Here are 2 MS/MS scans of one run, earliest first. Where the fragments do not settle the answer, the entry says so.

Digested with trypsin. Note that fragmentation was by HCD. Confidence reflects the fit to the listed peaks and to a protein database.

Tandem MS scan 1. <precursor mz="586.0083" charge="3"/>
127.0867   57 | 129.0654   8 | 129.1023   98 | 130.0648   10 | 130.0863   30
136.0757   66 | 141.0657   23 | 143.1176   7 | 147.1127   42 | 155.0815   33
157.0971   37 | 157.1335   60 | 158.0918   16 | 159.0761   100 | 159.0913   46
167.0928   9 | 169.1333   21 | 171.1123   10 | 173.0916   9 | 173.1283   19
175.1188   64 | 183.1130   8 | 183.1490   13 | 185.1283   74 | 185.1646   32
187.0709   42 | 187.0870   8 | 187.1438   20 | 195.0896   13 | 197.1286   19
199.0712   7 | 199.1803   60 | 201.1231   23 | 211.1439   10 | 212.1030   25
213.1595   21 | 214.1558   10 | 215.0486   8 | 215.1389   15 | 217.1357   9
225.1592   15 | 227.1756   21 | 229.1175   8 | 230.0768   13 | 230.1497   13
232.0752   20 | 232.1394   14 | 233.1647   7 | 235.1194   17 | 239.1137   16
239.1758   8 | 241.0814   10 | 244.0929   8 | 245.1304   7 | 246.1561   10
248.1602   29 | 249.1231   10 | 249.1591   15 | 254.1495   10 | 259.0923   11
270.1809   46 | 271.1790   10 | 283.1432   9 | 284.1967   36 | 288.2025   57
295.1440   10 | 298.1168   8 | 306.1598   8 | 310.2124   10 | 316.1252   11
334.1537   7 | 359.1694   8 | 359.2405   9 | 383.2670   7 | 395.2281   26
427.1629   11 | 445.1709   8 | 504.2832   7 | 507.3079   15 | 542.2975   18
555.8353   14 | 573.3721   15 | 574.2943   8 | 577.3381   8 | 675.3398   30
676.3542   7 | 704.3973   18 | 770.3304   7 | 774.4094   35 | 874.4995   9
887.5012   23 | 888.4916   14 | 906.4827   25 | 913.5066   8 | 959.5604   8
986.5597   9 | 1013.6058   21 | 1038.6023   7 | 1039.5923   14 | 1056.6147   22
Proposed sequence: GVLLYGPPGTGK[+43.0058]TLLAR (0.75); none of these (0.25)
Explained peaks: a2 at 129.1023 | immonium Y at 136.0757 | y1 at 175.1188 | b3 at 270.1809 | b2 at 157.0971 | y10 at 1056.6147 | y1-NH3 at 158.0918 | y5 at 573.3721 | y10-NH3 at 1039.5923 | y2 at 246.1561 | y3 at 359.2405 | y11 2+ at 577.3381 | y9 at 959.5604 | y10-H2O at 1038.6023 | b4 at 383.2670

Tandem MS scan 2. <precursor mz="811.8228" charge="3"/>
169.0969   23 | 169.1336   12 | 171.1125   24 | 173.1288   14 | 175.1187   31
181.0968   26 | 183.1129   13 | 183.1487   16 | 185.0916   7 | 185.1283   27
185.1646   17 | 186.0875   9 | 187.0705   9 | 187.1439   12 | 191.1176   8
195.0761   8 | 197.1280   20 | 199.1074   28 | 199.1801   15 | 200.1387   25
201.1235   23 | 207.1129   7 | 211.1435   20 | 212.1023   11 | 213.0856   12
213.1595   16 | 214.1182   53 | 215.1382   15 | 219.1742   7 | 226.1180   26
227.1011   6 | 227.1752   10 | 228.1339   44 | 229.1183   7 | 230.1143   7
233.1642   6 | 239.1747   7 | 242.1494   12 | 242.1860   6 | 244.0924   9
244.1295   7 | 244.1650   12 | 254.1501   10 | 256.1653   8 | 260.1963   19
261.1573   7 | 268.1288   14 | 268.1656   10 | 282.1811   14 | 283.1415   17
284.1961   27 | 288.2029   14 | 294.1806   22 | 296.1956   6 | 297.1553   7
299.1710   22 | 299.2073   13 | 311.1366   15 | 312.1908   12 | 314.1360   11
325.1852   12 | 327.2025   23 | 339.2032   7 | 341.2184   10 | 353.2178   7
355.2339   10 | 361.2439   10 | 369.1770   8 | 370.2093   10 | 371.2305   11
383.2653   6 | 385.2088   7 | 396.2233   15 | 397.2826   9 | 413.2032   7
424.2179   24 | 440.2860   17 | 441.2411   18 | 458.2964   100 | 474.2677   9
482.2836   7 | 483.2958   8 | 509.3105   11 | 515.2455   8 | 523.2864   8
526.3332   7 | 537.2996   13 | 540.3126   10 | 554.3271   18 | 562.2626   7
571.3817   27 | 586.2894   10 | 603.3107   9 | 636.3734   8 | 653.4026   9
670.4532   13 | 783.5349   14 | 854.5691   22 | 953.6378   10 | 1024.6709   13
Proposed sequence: no confident match